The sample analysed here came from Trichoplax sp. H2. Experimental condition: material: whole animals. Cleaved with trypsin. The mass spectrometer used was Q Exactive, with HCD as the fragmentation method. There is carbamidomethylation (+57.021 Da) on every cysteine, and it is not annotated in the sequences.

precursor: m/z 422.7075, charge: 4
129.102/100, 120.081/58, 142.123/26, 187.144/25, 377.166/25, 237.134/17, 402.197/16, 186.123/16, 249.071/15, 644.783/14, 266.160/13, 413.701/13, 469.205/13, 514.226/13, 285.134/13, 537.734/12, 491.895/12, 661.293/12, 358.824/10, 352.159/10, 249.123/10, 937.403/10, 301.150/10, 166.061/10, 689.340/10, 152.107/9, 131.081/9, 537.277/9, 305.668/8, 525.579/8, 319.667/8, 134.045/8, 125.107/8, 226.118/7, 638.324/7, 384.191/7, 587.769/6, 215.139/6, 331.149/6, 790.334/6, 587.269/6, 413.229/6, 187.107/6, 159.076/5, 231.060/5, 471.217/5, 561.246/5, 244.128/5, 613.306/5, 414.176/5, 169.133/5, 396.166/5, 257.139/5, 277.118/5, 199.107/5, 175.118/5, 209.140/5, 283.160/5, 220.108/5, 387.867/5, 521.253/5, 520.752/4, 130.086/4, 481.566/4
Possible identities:
1) LTGKDVHFEFHKDD | near certain
Mods: none
Formula: C76H110N20O24
Monoisotopic mass: 1686.8002 Da
Intensity explained: 46%
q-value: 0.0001
Order not fixed by the main ion series: G3-K4
Annotation: 120.08 = immonium F, 187.14 = a2, 377.17 = y3, 402.20 = internal-TGKD, 249.07 = y2, 644.78 = y10(2+), 469.21 = y7(2+), 514.23 = y4, 537.73 = y8(2+), 491.90 = y12(3+), 661.29 = y5, 358.82 = y8(3+), 352.16 = internal-DVH, 937.40 = y7, 301.15 = internal-GKD, 525.58 = y13(3+), 134.05 = y1, 587.77 = y9(2+) 13C, 215.14 = b2, 331.15 = y5(2+), 790.33 = y6, 587.27 = y9(2+), 413.23 = internal-FHK, 231.06 = y2-H2O, 561.25 = internal-HFEF, 414.18 = internal-HFE, 396.17 = internal-HFE-H2O